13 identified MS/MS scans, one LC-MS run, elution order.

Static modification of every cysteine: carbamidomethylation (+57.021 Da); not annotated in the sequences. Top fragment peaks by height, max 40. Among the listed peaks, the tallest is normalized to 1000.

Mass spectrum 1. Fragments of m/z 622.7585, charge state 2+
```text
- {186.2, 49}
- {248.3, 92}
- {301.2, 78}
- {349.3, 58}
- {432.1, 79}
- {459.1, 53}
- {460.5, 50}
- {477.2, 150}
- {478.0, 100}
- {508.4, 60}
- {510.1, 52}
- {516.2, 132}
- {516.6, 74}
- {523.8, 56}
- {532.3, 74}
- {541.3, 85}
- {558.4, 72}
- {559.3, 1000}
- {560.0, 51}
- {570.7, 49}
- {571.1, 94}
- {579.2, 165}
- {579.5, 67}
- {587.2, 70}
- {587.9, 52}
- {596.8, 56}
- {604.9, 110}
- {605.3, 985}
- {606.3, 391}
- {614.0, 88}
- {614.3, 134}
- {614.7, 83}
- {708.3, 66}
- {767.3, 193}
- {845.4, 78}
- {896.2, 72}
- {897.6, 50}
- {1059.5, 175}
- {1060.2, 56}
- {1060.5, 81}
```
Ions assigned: 186.2 -> b2 | 349.3 -> b3 | 614.0 -> p-H2O(2+) | 614.7 -> p-NH3(2+) | 767.3 -> y6 | 896.2 -> y7 | 1059.5 -> y8
Candidate sequences:
1) GKYENCGCTR - probable

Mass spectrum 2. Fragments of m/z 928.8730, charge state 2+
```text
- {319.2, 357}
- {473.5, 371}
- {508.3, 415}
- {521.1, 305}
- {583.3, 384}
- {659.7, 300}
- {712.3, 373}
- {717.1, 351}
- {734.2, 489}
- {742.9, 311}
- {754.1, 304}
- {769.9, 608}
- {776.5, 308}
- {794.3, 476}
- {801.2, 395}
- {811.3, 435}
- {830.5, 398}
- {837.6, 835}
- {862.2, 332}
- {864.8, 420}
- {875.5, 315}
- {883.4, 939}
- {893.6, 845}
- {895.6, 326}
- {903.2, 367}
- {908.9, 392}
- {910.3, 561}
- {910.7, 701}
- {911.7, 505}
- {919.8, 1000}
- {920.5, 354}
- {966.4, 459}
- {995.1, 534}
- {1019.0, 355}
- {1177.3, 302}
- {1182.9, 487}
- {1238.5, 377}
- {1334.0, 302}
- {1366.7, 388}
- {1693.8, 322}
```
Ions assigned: 319.2 -> b3 | 734.2 -> b7 | 769.9 -> y14(2+) | 794.3 -> y6 | 862.2 -> b8 | 919.8 -> p-H2O(2+) | 1238.5 -> y11 | 1366.7 -> y12
Candidate sequences:
1) CASGDKDQGGSCETWAK - probable

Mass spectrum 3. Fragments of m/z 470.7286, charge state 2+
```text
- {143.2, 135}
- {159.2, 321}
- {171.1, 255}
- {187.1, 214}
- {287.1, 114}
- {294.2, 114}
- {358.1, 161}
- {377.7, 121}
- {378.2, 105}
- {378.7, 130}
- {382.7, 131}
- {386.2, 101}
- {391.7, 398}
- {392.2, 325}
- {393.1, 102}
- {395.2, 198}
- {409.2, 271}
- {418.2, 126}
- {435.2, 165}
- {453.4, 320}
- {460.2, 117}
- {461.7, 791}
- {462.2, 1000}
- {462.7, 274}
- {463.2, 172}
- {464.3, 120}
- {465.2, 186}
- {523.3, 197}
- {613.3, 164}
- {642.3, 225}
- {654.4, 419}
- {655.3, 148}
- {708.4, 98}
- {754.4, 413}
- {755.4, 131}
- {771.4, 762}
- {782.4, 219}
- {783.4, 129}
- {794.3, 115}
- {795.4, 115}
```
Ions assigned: 159.2 -> b2 | 287.1 -> b3 | 294.2 -> y2 | 391.7 -> y6(2+) | 395.2 -> y3 | 418.2 -> b4 | 462.2 -> p-H2O(2+) | 523.3 -> y4 | 654.4 -> y5 | 655.3 -> y5 13C | 782.4 -> y6 | 783.4 -> y6 13C | 794.3 -> b7
Candidate sequences:
1) ASQMQTFK - confident

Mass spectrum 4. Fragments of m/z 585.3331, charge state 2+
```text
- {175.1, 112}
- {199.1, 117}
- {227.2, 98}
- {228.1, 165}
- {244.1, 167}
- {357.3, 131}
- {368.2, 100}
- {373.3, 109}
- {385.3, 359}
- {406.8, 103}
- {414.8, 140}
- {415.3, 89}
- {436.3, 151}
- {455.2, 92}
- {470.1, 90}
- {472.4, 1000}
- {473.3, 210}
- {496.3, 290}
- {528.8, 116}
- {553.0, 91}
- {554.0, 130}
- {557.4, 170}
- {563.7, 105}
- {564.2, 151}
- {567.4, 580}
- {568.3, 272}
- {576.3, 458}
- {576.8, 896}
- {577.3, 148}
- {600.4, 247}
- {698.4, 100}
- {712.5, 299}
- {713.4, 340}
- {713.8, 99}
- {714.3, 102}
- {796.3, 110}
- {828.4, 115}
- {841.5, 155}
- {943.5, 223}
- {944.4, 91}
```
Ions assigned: 175.1 -> y1 | 199.1 -> a2 | 227.2 -> b2 | 368.2 -> y3-NH3 | 385.3 -> y3 | 414.8 -> y7(2+) | 455.2 -> y4-NH3 | 472.4 -> y4 or y8(2+) | 528.8 -> y9(2+) | 576.8 -> p-H2O(2+) | 600.4 -> y5 | 698.4 -> b6 | 828.4 -> y7 | 943.5 -> y8 | 944.4 -> y8 13C
Candidate sequences:
1) LLDNNKSPLR - confident

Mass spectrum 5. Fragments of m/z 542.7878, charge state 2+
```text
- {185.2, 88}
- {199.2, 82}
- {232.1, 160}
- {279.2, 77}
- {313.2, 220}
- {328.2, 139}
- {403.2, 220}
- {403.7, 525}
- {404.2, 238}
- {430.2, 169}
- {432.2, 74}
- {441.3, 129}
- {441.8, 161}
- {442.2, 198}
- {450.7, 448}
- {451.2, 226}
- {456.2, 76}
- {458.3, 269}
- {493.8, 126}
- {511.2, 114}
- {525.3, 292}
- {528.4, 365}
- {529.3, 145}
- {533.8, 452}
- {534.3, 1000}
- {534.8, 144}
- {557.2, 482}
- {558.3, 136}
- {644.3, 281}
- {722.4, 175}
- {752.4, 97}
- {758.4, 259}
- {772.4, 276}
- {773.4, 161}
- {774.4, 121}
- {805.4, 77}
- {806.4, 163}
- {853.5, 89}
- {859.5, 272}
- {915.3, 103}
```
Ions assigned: 185.2 -> b2 | 232.1 -> y2 | 279.2 -> y5(2+) | 313.2 -> b3 | 441.3 -> b4 | 442.2 -> y4-H2O | 450.7 -> y8(2+) | 511.2 -> b5-NH3 | 528.4 -> b5 | 529.3 -> b5 13C | 533.8 -> p-H2O(2+) | 557.2 -> y5 | 558.3 -> y5 13C | 644.3 -> y6 | 772.4 -> y7 | 773.4 -> y7 13C | 853.5 -> b8
Candidate sequences:
1) ALQQSPLDGR - confident

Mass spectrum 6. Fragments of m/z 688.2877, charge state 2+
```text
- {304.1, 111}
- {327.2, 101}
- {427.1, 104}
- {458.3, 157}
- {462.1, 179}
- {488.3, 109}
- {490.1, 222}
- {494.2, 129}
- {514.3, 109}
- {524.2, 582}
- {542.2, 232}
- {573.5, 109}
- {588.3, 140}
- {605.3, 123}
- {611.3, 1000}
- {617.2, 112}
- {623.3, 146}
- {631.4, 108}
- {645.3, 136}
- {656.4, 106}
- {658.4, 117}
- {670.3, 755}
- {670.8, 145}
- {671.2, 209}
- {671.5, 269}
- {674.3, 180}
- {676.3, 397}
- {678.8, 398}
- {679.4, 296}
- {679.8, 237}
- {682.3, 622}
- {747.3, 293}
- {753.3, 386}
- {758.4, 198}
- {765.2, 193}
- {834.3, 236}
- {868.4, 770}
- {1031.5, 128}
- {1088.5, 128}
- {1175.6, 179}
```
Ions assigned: 304.1 -> y2 | 327.2 -> b4-H2O | 490.1 -> b5-H2O | 524.2 -> y4 | 588.3 -> y11(2+) | 605.3 -> b6-H2O | 611.3 -> y5 | 623.3 -> b6 | 676.3 -> b7-H2O | 678.8 -> p-H2O(2+) | 682.3 -> y6 | 747.3 -> b8-H2O | 753.3 -> y7 | 765.2 -> b8 | 834.3 -> b9-H2O | 868.4 -> y8 | 1031.5 -> y9 | 1088.5 -> y10 | 1175.6 -> y11
Candidate sequences:
1) EASGYDAASGYER - confident

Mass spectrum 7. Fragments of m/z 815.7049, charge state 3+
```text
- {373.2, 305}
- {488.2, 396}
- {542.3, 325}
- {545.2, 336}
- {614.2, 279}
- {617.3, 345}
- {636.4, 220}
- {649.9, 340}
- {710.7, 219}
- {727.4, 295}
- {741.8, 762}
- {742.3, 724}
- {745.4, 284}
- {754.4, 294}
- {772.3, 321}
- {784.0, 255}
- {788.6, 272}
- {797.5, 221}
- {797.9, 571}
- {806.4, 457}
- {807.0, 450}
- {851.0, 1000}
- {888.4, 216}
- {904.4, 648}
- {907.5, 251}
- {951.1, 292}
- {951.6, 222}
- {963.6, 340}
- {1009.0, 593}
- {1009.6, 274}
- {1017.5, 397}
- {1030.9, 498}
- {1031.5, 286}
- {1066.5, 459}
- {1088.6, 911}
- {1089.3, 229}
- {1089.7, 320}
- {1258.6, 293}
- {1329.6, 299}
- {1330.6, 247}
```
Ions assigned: 545.2 -> b5 | 614.2 -> b6-H2O or b12-H2O(2+) | 727.4 -> b7-H2O | 741.8 -> y13(2+) | 745.4 -> b7 | 754.4 -> y20(3+) | 851.0 -> y15(2+) | 907.5 -> y16(2+) | 951.1 -> y17(2+) | 963.6 -> b9 | 1030.9 -> y18(2+) | 1066.5 -> y19(2+)
Candidate sequences:
1) IAEACSIAM(ox)PANPAHFNMDNVR - probable

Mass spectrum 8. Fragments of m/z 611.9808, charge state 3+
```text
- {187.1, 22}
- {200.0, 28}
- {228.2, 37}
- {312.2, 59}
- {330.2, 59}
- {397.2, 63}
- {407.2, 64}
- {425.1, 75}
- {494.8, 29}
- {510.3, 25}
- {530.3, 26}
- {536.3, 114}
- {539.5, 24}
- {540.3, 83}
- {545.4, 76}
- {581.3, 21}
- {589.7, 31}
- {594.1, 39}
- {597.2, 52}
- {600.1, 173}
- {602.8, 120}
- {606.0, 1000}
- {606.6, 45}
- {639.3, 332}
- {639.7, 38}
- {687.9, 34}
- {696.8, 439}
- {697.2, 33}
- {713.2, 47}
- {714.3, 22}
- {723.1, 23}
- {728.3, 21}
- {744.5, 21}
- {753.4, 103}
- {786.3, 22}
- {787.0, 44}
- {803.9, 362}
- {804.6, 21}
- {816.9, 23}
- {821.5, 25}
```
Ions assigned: 228.2 -> b2 | 312.2 -> b3-NH3 | 494.8 -> y9(2+) | 536.3 -> y10-H2O(2+) or y15(3+) | 540.3 -> b5-NH3 | 606.0 -> p-H2O(3+) | 639.3 -> y12(2+) | 696.8 -> y13(2+) | 728.3 -> b7-NH3 | 753.4 -> y14(2+) | 803.9 -> y15(2+)
Candidate sequences:
1) QVTLDGMTGGTVEELRK - probable

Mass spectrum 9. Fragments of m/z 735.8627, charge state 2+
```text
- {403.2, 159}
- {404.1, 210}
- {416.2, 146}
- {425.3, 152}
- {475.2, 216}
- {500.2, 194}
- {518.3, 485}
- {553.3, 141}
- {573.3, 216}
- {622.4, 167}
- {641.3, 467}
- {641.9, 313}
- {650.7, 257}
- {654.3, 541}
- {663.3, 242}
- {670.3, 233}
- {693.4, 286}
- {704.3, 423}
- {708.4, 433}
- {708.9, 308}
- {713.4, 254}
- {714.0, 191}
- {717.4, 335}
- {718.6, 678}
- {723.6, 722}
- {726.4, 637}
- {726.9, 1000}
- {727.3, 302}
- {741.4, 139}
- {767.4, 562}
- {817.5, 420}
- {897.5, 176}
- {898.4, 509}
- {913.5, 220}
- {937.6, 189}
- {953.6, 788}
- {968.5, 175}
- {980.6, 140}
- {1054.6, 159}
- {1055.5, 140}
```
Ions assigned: 403.2 -> b3-H2O | 404.1 -> y3 or b3-NH3 | 475.2 -> y4 | 622.4 -> y5 | 654.3 -> y11(2+) | 723.6 -> y6 | 726.9 -> p-H2O(2+) | 937.6 -> y8
Candidate sequences:
1) YEQLDVTFAQTR - confident

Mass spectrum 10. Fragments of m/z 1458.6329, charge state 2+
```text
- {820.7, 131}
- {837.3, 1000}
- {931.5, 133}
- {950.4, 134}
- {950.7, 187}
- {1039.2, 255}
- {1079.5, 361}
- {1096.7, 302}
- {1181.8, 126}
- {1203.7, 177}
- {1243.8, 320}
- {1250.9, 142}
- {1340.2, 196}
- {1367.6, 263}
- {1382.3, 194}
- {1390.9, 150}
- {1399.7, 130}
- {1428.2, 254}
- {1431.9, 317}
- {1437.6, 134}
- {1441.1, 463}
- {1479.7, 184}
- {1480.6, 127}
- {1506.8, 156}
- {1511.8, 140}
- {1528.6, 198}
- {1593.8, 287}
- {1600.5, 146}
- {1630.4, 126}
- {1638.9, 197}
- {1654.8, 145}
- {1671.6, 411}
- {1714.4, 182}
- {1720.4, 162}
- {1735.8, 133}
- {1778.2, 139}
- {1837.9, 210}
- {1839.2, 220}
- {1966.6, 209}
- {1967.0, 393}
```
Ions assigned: 837.3 -> y6 | 950.4 -> y7 | 1079.5 -> y8 | 1437.6 -> y11 | 1479.7 -> b14 | 1480.6 -> b14 13C | 1593.8 -> b15 | 1600.5 -> y12 | 1654.8 -> y13-NH3 | 1671.6 -> y13 | 1837.9 -> b17 | 1967.0 -> b18
Candidate sequences:
1) VAGSTTTYVHNNAYNEDELPECFER - probable

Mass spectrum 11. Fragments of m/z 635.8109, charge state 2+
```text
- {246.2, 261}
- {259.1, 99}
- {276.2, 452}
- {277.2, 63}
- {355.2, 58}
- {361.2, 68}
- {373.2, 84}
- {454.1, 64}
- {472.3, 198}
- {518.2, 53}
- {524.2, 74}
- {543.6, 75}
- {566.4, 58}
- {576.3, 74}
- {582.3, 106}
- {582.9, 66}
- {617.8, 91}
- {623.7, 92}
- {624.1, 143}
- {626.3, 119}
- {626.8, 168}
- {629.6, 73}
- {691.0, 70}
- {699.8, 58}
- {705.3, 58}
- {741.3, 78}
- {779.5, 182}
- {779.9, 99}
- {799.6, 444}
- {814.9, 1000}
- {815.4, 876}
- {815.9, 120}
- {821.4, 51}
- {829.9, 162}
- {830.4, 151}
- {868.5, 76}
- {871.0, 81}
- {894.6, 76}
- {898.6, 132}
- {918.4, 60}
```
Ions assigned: 361.2 -> y2 | 472.3 -> y3-NH3 | 566.4 -> b5 | 576.3 -> y4 | 626.8 -> p-H2O(2+) | 705.3 -> y5 | 868.5 -> y6
Candidate sequences:
1) ALFAYESQWR - probable

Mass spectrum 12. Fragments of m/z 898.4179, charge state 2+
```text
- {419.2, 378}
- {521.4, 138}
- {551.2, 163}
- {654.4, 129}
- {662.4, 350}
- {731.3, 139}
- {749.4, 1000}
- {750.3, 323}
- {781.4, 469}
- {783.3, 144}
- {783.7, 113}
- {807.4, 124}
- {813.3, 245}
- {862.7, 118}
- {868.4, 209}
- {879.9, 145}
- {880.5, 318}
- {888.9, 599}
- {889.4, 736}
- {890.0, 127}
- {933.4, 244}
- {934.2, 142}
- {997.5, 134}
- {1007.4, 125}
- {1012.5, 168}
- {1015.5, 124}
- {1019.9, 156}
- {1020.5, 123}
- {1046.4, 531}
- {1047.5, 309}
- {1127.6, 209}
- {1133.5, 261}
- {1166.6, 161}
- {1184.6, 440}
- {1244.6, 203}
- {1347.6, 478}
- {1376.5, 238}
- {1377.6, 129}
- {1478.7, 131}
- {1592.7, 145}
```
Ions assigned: 521.4 -> y5 | 781.4 -> y7 | 813.3 -> y15(2+) or a8 | 868.4 -> y8 | 889.4 -> p-H2O(2+) | 1012.5 -> y10 | 1015.5 -> b10 | 1127.6 -> y11 | 1166.6 -> y12-H2O | 1184.6 -> y12 | 1347.6 -> y13 | 1478.7 -> y14 | 1592.7 -> b15
Candidate sequences:
1) VAFMYGDGSSPYFGLGK - confident

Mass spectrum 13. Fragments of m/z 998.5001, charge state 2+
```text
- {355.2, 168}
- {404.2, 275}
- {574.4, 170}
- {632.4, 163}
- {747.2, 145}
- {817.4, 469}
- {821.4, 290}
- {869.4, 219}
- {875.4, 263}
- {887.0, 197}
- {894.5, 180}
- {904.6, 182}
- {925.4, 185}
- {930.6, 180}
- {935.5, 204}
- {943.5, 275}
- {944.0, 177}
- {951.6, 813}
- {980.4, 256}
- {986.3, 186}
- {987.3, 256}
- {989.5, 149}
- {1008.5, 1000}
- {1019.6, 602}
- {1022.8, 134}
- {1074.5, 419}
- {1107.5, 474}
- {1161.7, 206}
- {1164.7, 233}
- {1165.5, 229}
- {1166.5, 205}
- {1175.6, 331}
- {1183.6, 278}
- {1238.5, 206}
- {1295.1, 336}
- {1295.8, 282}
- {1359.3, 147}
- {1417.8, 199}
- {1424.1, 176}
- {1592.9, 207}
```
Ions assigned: 404.2 -> y4 | 574.4 -> y6 | 817.4 -> y9 | 821.4 -> b8 | 875.4 -> y19(2+) | 894.5 -> a9 | 904.6 -> b9-H2O | 930.6 -> y10 | 989.5 -> p-H2O(2+) | 1074.5 -> y12 | 1161.7 -> b12-H2O | 1175.6 -> y13 | 1417.8 -> y15 | 1592.9 -> b17
Candidate sequences:
1) VFFGGAELTGSLGDAGLAEGK - probable

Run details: The sample was sourced from Prymnesium parvum. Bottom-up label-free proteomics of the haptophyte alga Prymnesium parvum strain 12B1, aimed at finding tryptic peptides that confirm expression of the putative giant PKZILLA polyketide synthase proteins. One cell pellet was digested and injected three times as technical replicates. Digestion: trypsin. Fragmentation was carried out by CID, with Orbitrap Fusion as the instrument. The fragment scans are low resolution (about ±0.5 m/z).